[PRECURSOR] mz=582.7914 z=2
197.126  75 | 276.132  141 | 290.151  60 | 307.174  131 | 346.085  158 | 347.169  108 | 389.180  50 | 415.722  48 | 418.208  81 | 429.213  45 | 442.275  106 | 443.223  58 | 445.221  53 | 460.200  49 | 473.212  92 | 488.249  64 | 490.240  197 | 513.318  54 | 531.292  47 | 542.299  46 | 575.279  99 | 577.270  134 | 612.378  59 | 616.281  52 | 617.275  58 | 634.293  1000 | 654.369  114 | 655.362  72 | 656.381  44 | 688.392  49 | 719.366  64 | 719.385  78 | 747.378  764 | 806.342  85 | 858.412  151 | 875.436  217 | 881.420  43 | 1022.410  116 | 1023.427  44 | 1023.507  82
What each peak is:
y2+ 290.151
y3+ 347.169
y4+ 418.208
b8-H2O++ 429.213
y5+ 531.292
b5-H2O+ 616.281
b5-NH3+ 617.275
b5+ 634.293
b6+ 747.378
b8-NH3+ 858.412
b8+ 875.436
Shortlist: {"FC[+57.0215]KTPLAGDR": 0.85}
Modified residues: carbamidomethylation on C2
Intensity explained: 52%
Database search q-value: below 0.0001
Protein match: Cell division cycle protein 20 homolog B (Cdc20b, D3Z3I0)
Taxon: Mus musculus
Neutral mass: 1163.568 Da

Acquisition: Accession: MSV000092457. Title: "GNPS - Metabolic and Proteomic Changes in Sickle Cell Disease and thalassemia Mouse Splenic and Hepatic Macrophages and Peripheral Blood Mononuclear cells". The sample is from Mus musculus. The study asks how macrophage metabolism and proteome are reprogrammed in two mouse models of beta-globin disorders: Berkeley sickle cell mice (Berk-ss) and beta-thalassemia mice (Hbbth3/+). Both are compared with background C57BL6/J mice. Spleen macrophages, liver macrophages and peripheral blood mononuclear cells were profiled by metabolomics and proteomics. Sample details: material: spleen macrophages; health: beta-thalassemia; genotype: Hbbth3/+ (heterozygous beta1/beta2 globin deletion). enzyme=trypsin. MS instrument: timsTOF Pro 2.